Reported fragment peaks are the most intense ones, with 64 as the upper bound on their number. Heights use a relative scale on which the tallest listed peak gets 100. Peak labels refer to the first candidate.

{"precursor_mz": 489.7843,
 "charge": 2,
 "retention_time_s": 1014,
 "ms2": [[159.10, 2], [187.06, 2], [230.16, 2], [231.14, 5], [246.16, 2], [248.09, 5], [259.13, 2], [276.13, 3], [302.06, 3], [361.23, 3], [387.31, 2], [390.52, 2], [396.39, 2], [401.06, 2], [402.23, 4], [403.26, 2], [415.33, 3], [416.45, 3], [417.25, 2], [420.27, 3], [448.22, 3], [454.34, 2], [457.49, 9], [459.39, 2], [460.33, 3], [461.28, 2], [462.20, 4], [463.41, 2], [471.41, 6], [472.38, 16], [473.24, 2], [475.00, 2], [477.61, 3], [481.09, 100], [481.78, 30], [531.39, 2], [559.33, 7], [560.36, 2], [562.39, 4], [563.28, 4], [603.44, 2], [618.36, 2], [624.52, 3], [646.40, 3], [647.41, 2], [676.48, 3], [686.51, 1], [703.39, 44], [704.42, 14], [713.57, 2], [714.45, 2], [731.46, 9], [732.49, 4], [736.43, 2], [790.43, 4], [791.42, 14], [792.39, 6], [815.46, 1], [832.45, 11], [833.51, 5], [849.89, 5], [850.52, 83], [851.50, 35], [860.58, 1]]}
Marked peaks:
y3 +ITK: 361.23
y4 +T: 462.20
y5 +P: 559.33
y6 +S: 646.40
y7 +G: 703.39
y8 +F: 850.52
b2 +KF: 276.13
b4 +GS: 420.27
b6 +PT: 618.36
b7 +I: 731.46
b8 +T: 832.45
y2-NH3: 231.14
b2-NH3: 259.13
b4-H2O: 402.23
p-H2O++: 481.09
y5 isotope: 560.36
y7 isotope: 704.42
b7 isotope: 732.49
y8 isotope: 851.50
Possible identities:
1. KFGSPTITK, almost certain, 99%
Mods: none; Chemical formula: C45H75N11O13; Theoretical neutral mass: 977.5546 Da; Precursor error: -0.5 ppm; Matched intensity: 65%; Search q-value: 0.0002; Observed mass: 977.554 Da

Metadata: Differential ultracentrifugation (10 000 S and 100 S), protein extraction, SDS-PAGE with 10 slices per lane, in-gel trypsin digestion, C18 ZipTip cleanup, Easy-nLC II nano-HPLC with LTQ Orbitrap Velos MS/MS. Proteins were digested with trypsin. The fragmentation method was CID, and the measurements were made on LTQ Orbitrap Velos. The fragment scans are low resolution (about ±0.5 m/z).